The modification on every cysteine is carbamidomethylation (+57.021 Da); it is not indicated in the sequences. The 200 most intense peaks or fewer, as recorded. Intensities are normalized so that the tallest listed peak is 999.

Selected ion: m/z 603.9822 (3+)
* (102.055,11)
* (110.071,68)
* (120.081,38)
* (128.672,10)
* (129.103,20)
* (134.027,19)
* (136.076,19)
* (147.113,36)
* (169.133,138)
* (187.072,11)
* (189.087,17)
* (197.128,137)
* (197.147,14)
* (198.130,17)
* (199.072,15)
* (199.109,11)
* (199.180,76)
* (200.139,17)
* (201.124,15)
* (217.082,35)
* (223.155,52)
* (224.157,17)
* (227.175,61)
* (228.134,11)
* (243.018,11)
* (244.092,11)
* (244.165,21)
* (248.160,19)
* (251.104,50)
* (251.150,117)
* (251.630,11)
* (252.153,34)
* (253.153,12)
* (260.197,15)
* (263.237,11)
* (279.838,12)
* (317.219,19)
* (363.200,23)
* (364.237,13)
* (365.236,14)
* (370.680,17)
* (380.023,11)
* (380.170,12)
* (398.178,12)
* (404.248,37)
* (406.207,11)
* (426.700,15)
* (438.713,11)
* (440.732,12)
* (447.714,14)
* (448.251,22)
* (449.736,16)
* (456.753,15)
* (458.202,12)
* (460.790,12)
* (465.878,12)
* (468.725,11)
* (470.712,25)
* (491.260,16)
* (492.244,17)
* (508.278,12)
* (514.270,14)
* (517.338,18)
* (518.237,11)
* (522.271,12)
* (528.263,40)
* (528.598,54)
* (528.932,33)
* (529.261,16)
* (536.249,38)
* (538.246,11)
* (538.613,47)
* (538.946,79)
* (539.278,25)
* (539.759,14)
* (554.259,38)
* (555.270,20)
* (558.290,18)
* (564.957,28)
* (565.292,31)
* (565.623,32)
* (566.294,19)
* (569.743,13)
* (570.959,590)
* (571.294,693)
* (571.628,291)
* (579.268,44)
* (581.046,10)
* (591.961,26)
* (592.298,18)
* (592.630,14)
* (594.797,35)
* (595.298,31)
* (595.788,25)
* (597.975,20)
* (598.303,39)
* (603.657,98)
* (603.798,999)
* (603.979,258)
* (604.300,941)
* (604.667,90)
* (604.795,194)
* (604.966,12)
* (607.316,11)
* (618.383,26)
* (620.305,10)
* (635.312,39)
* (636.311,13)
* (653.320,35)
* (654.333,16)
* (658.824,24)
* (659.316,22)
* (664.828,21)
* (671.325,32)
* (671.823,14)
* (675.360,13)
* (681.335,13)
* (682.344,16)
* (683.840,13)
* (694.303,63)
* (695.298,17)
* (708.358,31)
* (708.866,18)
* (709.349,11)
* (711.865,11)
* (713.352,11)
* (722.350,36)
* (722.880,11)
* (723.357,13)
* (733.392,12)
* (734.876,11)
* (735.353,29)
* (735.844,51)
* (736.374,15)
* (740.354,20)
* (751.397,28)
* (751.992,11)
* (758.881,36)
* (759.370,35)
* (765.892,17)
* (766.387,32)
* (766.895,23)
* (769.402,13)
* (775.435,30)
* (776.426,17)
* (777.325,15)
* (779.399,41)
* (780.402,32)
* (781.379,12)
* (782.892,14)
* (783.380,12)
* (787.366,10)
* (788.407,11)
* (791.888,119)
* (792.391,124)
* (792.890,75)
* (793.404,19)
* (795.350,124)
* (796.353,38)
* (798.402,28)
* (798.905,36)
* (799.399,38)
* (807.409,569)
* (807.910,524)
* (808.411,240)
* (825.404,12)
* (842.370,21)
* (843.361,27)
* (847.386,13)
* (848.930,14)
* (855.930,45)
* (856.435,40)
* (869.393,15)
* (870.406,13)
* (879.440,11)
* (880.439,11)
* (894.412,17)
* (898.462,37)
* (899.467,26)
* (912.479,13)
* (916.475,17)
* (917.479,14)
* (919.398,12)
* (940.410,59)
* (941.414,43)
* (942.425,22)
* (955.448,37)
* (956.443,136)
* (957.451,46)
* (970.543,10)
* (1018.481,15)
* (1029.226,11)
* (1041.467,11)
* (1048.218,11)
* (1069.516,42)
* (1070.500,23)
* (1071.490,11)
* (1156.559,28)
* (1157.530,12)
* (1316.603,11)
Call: VPPTVCPFHSLNNVTK
Reliability: 99%
Other contenders: -
Modified residues: only the fixed ones
Elemental formula: C81H128N22O23S
Calculated mass: 1808.9243 Da
Error: +0.2 ppm
Observed mass: 1808.925 Da
Interpreted peaks: y1 = 147.113, y2 = 248.160, y7 = 775.435, y8 2+ = 456.753, y11 2+ = 658.824, y12 2+ = 708.358, y13 2+ = 758.881, y14 2+ = 807.409, y15 2+ = 855.930, y15 3+ = 570.959, b2 = 197.128, b6 = 654.333, y1-H2O = 129.103, y5-NH3 = 558.290, y14-H2O 2+ = 798.402, a2 = 169.133, parent-H2O 3+ = 597.975, parent-NH3 3+ = 598.303, parent 3+ = 603.979, Imm-H = 110.071, Imm-F = 120.081, b2 iso1 = 198.130, y15 3+ iso1 = 571.294, y15 3+ iso2 = 571.628, y12 2+ iso1 = 708.866, y14-H2O 2+ iso1 = 798.905, y14-H2O 2+ iso2 = 799.399, y14 2+ iso1 = 807.910, y14 2+ iso2 = 808.411, y15 2+ iso1 = 856.435
Apparently also in the isolation window: SPLTATPTFVTDSESTR/3 at m/z 603.97, with y3 = 363.200, y4 = 492.244, y6 = 694.303, y7 = 795.350, y8 = 894.412, b9 = 916.475

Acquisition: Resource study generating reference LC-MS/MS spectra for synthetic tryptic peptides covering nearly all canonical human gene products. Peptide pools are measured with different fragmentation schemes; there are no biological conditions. Sample conditions: run type: standard. The fragmentation method was HCD. Origin: chemical peptide synthesis.